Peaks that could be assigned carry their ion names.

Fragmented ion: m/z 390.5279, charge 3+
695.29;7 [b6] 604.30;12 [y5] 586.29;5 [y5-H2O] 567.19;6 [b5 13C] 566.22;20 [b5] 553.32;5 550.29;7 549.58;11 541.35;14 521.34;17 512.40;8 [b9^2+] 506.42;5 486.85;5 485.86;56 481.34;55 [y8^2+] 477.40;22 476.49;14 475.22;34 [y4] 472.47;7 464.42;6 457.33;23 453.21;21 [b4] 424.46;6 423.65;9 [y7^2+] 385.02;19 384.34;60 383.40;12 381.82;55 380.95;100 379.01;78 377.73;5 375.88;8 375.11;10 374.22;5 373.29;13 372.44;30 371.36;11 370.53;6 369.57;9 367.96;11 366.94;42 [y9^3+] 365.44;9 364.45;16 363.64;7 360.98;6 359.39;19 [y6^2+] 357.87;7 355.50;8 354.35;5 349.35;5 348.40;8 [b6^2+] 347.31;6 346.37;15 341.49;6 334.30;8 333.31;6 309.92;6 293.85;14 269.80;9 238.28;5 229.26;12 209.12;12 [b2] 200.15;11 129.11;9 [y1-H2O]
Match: AHDELEEAKK
Probability: 90%
Modified residues: none
Molecular formula: C49H80N14O19
Calculated mass: 1168.5724 Da
Error: -9.0 ppm
Matched intensity: 25%
Backbone bonds with an ion: 7 of 9
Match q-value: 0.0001
Protein's organism: Magallana gigas
Observed mass: 1168.562 Da
Order taken from the database: E7-K9

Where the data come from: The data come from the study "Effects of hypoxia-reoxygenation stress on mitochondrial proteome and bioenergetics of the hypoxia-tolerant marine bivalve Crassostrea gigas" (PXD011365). Material from Magallana gigas was analysed. Sample conditions: material: gill mitochondria; extract: phosphoprotein-enriched mitochondrial proteins. The digesting enzyme was trypsin. Fragment m/z values are accurate only to about 0.5.